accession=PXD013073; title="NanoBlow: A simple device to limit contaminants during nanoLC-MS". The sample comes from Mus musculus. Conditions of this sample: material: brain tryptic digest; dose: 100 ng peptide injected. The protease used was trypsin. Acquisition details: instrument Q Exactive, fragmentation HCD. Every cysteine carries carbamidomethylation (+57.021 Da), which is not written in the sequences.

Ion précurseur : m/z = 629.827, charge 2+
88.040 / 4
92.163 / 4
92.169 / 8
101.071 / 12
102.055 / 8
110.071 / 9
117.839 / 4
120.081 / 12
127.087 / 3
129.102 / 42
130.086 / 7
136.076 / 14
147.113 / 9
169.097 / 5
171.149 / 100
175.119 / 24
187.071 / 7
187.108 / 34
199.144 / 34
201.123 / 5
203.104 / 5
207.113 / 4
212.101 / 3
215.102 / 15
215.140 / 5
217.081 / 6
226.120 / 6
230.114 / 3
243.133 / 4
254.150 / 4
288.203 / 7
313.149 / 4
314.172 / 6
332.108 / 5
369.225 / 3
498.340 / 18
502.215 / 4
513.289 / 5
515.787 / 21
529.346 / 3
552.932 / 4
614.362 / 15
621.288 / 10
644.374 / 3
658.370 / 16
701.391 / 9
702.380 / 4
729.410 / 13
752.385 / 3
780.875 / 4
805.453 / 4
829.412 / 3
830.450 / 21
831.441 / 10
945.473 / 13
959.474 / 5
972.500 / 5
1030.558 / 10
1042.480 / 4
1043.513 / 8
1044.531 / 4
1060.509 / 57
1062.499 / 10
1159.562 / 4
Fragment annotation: y1 (175.119) | y2 (288.203) | y4 (498.340) | y5 (658.370) | y6 (729.410) | y7 (830.450) | y8 (945.473) | y9 (1060.509) | b2 (199.144) | b3 (314.172) | a2 (171.149) | int. VD-CO (187.108) | int. VD (215.102) | int. DT (217.081) | int. DDT (332.108) | immonium D (88.040)
Candidates: {"VVDDTACPLLR": "99%"}
Mods: only the fixed ones
Share of listed intensity explained: 52%
Backbone bonds with an ion: 8 of 10
Source protein: Choline transporter-like protein 2 (Slc44a2, Q8BY89)
Location: 395-405
Taxon: Mus musculus
Order not shown by the fragments: P8-L9